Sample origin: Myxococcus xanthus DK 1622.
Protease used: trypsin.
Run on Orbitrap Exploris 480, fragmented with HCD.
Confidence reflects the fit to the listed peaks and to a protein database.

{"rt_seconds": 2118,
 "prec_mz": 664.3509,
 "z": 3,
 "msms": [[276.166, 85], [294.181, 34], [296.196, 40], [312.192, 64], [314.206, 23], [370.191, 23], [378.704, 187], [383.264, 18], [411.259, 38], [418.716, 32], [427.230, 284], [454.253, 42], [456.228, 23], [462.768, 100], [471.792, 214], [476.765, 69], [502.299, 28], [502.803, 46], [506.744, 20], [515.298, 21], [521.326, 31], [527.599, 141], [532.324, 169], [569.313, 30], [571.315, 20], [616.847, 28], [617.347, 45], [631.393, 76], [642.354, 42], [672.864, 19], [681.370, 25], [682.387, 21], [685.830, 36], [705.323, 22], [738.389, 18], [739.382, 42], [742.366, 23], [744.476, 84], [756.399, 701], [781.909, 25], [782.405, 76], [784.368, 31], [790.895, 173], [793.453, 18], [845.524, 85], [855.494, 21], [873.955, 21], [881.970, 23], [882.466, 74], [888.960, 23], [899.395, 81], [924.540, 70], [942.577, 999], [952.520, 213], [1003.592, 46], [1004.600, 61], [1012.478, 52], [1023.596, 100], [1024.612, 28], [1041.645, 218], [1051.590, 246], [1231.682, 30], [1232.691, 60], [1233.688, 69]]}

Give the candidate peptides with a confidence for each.
TLPVPLMNILN[Deamidated]GGAHADTR (prob. 98%)

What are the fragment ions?
mz,ion
276.166,y2
784.368,y8
899.395,y9
1012.478,y10
506.744,y10 2+
685.830,y13 2+
742.366,y14 2+
790.895,y15 2+
888.960,y17 2+
312.192,b3
411.259,b4
294.181,b3-H2O
756.399,b15-H2O 2+
383.264,a4
456.228,internal PLMN
569.313,internal PLMNI

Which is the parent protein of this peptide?
Enolase (eno, Q1D401), residues 141 to 159.

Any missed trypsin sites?
Missed cleavages: none.